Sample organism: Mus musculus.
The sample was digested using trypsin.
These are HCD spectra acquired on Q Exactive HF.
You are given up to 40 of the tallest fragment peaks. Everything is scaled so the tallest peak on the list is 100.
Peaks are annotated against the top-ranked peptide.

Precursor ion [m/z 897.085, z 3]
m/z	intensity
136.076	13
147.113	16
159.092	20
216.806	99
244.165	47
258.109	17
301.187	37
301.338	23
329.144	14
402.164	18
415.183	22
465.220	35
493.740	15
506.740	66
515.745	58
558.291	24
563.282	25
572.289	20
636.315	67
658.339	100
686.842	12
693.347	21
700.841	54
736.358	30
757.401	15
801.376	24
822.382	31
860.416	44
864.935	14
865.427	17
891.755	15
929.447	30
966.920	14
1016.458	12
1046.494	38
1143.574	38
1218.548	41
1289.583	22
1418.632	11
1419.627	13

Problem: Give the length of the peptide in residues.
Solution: 23 residues.

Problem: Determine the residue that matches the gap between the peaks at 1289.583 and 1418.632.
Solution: The distance between the peaks is 129.049, which fits the residue mass of glutamate (E), 129.043.

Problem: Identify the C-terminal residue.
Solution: K, lysine.

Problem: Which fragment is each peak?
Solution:
658.34 → y6
636.32 → b10(2+)
506.74 → b8-H2O(2+)
515.75 → b8(2+)
700.84 → b11(2+)
244.17 → y2
860.42 → y8
1218.55 → y11
1046.49 → y9
1143.57 → b9
465.22 → b7(2+)
822.38 → b14(2+)
736.36 → b12(2+)
929.45 → b7
563.28 → b9-H2O(2+)
801.38 → b6
1289.58 → y12
415.18 → internal-PSTE
159.09 → immonium W
572.29 → b9(2+)
258.11 → internal-QE
147.11 → y1
757.40 → y7
966.92 → b16(2+)
329.14 → internal-QEA
1419.63 → y13 13C
136.08 → immonium Y
1016.46 → b17(2+)
1418.63 → y13

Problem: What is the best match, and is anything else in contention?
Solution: SAWRHYQTIQEAGDWCVPSTEPK
P(correct): 99%

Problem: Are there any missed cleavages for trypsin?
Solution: n = 1; after R4.

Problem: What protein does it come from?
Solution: [Pyruvate dehydrogenase (acetyl-transferring)] kinase isozyme 2, mitochondrial (Pdk2, Q9JK42), residues 377 to 399.